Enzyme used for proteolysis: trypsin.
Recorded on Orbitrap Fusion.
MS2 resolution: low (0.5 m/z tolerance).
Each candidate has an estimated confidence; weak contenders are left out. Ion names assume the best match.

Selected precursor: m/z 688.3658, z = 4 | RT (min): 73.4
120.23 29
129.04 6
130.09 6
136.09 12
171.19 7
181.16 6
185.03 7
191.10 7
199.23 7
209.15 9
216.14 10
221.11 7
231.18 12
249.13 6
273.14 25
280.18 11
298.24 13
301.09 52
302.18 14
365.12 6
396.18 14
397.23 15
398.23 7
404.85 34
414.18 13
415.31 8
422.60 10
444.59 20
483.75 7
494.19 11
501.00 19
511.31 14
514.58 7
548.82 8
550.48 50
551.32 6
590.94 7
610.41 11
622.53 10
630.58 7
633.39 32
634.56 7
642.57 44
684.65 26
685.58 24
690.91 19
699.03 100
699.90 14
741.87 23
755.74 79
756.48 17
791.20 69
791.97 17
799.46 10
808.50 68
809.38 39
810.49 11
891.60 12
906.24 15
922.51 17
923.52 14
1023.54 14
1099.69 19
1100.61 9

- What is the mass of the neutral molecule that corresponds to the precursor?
  2749.434 Da = 4 × (m/z − 1.00728).

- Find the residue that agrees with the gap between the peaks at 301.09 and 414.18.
  Observed difference: 113.09. Matching residue: leucine or isoleucine (L/I). Residue mass: 113.08.

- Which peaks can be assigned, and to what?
  imm(F) (120.23); imm(Y) (136.09); y3^2 (199.23); a2 (273.14); b2 (301.09); y3 (397.23); y7^2 (404.85); b3 (414.18); y4-NH3 (494.19); y4 (511.31); b10^2 (550.48); y5 (610.41); b12-H2O^2 (633.39); b12^2 (642.57); b13^2 (699.03); b14^2 (755.74); b15^2 (791.20); y7 (808.50); y7 13C (809.38); b8 (891.60); b17-H2O^2 (906.24); y8 (922.51); y9 (1023.54); b10 (1099.69); b10 13C (1100.61)

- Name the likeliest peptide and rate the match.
  * HYIGGILHHAPSLLAFTNPTVNSYK	firm, 99%

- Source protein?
  Glutamine synthetase (glnA, A0R079), residues 304 to 328.

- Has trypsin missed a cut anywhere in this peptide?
  Zero.